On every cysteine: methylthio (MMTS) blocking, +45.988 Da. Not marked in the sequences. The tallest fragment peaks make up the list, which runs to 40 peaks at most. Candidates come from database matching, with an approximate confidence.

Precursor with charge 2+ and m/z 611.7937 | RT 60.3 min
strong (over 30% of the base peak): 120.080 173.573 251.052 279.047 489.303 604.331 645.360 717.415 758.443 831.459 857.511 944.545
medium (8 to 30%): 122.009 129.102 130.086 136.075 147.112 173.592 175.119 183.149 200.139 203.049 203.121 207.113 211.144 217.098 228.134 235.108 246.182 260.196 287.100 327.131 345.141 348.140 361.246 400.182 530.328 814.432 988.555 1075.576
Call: CEININ[Deamidated]GATLK (0.99)
Modified residues: deamidation on N6; Calculated monoisotopic mass: 1221.5733 Da; Error: -0.4 ppm; Matched intensity: 55%; Backbone bonds with an ion: 8 of 10; From protein: Fibrillin-1 (Fbn1, Q61554); Location: 864-874; Observed mass: 1221.573 Da; Order not fixed by the main ion series: C1-E2, G7-A8
Fragment assignments: 122.009 is a(1); 129.102 is y(1)-H2O; 130.086 is y(1)-NH3; 147.112 is y(1); 200.139 is int. IN-CO; 228.134 is int. IN; 251.052 is a(2); 260.196 is y(2); 279.047 is b(2); 345.141 is int. N[Deamidated]GAT; 361.246 is y(3); 400.182 is int. NIN[Deamidated]G; 489.303 is y(5); 604.331 is y(6); 717.415 is y(7); 814.432 is y(8)-NH3; 831.459 is y(8); 944.545 is y(9)

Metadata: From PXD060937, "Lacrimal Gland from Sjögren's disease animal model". Organism of origin: Mus musculus. Conditions of this sample: material: lacrimal gland; strain: NOR/LtJ (NOD-derived); health: Sjögren's disease model (dry eye); time: 38 weeks of age; extract: urea lysate, S-Trap tryptic digest. Protease: trypsin. The instrument was Orbitrap Fusion ETD, and the fragmentation method was HCD.